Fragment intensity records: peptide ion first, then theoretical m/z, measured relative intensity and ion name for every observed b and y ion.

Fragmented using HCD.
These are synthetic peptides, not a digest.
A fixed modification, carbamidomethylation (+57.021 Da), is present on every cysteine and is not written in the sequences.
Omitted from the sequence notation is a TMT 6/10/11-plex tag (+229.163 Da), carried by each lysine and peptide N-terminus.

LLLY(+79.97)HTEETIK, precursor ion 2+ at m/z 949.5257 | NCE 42
m=343.254 h=1000 "b1"
m=376.276 h=560 "y1"
m=456.338 h=840 "b2"
m=475.259 h=30 "b5^2+"
m=489.360 h=170 "y2"
m=525.783 h=20 "b6^2+"
m=569.422 h=470 "b3"
m=590.304 h=10 "b7^2+"
m=590.407 h=160 "y3"
m=665.318 h=10 "y8^2+"
m=719.450 h=90 "y4"
m=812.452 h=160 "b4"
m=848.493 h=90 "y5"
m=949.540 h=160 "y6"
m=1086.599 h=60 "y7"
m=1179.601 h=10 "b7"
m=1308.644 h=20 "b8"

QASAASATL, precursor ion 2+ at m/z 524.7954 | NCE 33
m=132.102 h=300 "y1"
m=233.150 h=1000 "y2"
m=358.229 h=160 "b1"
m=429.266 h=170 "b2"
m=516.298 h=670 "b3"
m=587.335 h=700 "b4"
m=658.372 h=940 "b5"
m=745.404 h=900 "b6"
m=816.441 h=780 "b7"

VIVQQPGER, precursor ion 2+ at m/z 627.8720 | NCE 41
m=175.119 h=810 "y1"
m=304.162 h=40 "y2"
m=329.239 h=1000 "b1"
m=361.183 h=20 "y3"
m=442.323 h=920 "b2"
m=458.236 h=550 "y4"
m=541.391 h=770 "b3"
m=586.294 h=90 "y5"
m=669.450 h=560 "b4"
m=714.353 h=160 "y6"
m=797.508 h=260 "b5"
m=813.421 h=320 "y7"
m=926.505 h=520 "y8"
m=951.582 h=10 "b7"

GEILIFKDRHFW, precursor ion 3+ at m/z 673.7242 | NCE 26
m=205.097 h=71 "y1"
m=489.224 h=143 "y3"
m=645.326 h=428 "y4"
m=687.924 h=1000 "b8^2+"
m=765.974 h=214 "b9^2+"
m=802.469 h=71 "y10^2+"

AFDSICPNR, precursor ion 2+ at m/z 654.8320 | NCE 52
m=175.119 h=620 "y1"
m=289.162 h=30 "y2"
m=301.207 h=420 "b1"
m=386.215 h=190 "y3"
m=448.276 h=170 "b2"
m=546.245 h=60 "y4"
m=563.303 h=1000 "b3"
m=650.335 h=440 "b4"
m=659.329 h=10 "y5"
m=746.361 h=100 "y6"
m=763.419 h=30 "b5"

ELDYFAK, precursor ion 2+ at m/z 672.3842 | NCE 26
m=359.213 h=240 "b1"
m=376.276 h=150 "y1"
m=447.313 h=160 "y2"
m=472.297 h=160 "b2"
m=587.324 h=1000 "b3"
m=594.381 h=170 "y3"
m=750.387 h=140 "b4"
m=757.445 h=860 "y4"
m=872.472 h=180 "y5"
m=897.456 h=120 "b5"
m=968.493 h=140 "b6"
m=985.556 h=220 "y6"

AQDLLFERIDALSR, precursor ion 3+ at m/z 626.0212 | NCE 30
m=175.119 h=170 "y1"
m=262.151 h=30 "y2"
m=301.207 h=40 "b1"
m=375.235 h=30 "y3"
m=415.746 h=230 "y7^2+"
m=429.266 h=20 "b2"
m=446.272 h=480 "y4"
m=544.293 h=660 "b3"
m=561.299 h=70 "y5"
m=601.840 h=130 "b8^2+"
m=657.377 h=180 "b4"
m=658.382 h=70 "b9^2+"
m=666.885 h=1000 "y11^2+"
m=674.383 h=80 "y6"
m=715.896 h=590 "b10^2+"
m=751.414 h=100 "b11^2+"
m=770.461 h=170 "b5"
m=788.428 h=50 "y13^2+"
m=807.956 h=130 "b12^2+"
m=830.484 h=20 "y7"
m=851.472 h=160 "b13^2+"
m=917.529 h=20 "b6"
m=1046.572 h=50 "b7"

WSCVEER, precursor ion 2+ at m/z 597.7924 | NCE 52
m=175.119 h=1000 "y1"
m=304.162 h=500 "y2"
m=416.250 h=280 "b1"
m=433.204 h=20 "y3"
m=503.282 h=330 "b2"
m=532.273 h=30 "y4"
m=663.312 h=270 "b3"
m=692.303 h=30 "y5"
m=762.381 h=20 "b4"
m=779.335 h=40 "y6"

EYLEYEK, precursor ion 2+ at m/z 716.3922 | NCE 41
m=359.213 h=1000 "b1"
m=376.276 h=560 "y1"
m=505.318 h=340 "y2"
m=522.276 h=790 "b2"
m=635.360 h=460 "b3"
m=668.382 h=420 "y3"
m=764.403 h=740 "b4"
m=797.424 h=290 "y4"
m=910.508 h=170 "y5"
m=927.466 h=190 "b5"
m=1056.509 h=130 "b6"
m=1073.572 h=190 "y6"